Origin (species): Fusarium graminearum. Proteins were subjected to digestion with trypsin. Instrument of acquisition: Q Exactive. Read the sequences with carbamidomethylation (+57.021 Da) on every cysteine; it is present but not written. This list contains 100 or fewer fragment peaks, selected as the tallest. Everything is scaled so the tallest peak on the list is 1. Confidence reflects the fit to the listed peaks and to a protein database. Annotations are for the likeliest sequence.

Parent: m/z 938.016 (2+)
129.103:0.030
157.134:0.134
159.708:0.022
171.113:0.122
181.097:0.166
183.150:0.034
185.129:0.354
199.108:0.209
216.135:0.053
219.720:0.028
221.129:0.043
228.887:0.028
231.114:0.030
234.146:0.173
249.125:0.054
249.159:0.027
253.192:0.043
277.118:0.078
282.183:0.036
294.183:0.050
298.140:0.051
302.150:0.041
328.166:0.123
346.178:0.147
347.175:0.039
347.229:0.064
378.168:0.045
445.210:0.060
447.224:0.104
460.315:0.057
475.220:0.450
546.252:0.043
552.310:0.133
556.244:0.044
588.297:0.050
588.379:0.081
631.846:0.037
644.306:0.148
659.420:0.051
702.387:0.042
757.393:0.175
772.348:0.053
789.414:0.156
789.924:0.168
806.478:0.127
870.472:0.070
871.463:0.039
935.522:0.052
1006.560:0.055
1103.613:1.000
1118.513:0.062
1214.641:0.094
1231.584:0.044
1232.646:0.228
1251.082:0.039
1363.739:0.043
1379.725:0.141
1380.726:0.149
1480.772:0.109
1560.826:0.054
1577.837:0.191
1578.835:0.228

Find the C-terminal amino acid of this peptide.
Lysine (K).

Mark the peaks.
234.146 y2
347.229 y3
460.315 y4
588.379 y5
806.478 y7
935.522 y8
1006.560 y9
1103.613 y10
552.310 y10 2+
1232.646 y11
1379.725 y12
1480.772 y13
1577.837 y14
789.414 y14 2+
185.129 b2
129.103 y1-H2O
216.135 y2-H2O
1214.641 y11-H2O
157.134 a2
171.113 internal PT-CO
181.097 internal PT-H2O
199.108 internal PT
221.129 internal TF-CO
231.114 internal TF-H2O
249.125 internal TF
277.118 internal FE
282.183 internal ALP
298.140 internal EPA
328.166 internal PTF-H2O
346.178 internal PTF
347.175 internal FAQ
378.168 internal TFE
445.210 internal FEPA
475.220 internal PTFE
644.306 internal PAEFAQ
1380.726 y12 M+1
1578.835 y14 M+1

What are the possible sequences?
IALPTFEPAEFAQLISK, 0.99